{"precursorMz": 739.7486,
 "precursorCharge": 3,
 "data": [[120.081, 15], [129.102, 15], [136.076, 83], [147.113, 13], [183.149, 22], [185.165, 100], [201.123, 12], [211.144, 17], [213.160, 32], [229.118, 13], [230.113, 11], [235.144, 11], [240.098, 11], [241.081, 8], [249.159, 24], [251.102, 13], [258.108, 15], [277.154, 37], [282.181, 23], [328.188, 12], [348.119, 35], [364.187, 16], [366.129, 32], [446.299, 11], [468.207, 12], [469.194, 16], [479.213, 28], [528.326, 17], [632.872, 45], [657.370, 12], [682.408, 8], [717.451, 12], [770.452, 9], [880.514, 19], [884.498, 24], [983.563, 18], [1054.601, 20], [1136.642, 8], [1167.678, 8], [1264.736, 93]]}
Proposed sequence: IVDSYLYVPLAVNIEQRPK - 0.99
Molecular formula: C103H165N25O29 | Precursor mass error: +1.6 ppm | Intensity explained: 85% | Measured neutral mass: 2216.224 Da | Order taken from the database: I1-V2, S4-Y7, Q16-P18
Peak identities:
a2	185.165
y11	1264.736
imm. Y	136.076
y11^2+	632.872
internal-YL	277.154
internal-DSY-H2O	348.119
internal-DSY	366.129
b2	213.160
internal-DSYL	479.213
internal-YL-CO	249.159
y7	884.498
internal-PLA	282.181
internal-PL-CO	183.149
y9	1054.601
y8	983.563
y4	528.326
internal-PL	211.144
internal-SYL	364.187
y1-H2O	129.102
internal-EQ	258.108
internal-SY	251.102
y1	147.113
b3	328.188
y5	657.370
internal-EQ-H2O	240.098
internal-EQ-CO	230.113
y6	770.452
y12^2+	682.408
y10	1167.678

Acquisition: The sample is from Neurospora crassa. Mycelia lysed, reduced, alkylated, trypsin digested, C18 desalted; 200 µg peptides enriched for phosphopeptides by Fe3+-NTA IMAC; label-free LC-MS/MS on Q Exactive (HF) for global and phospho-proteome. Digestion enzyme: trypsin.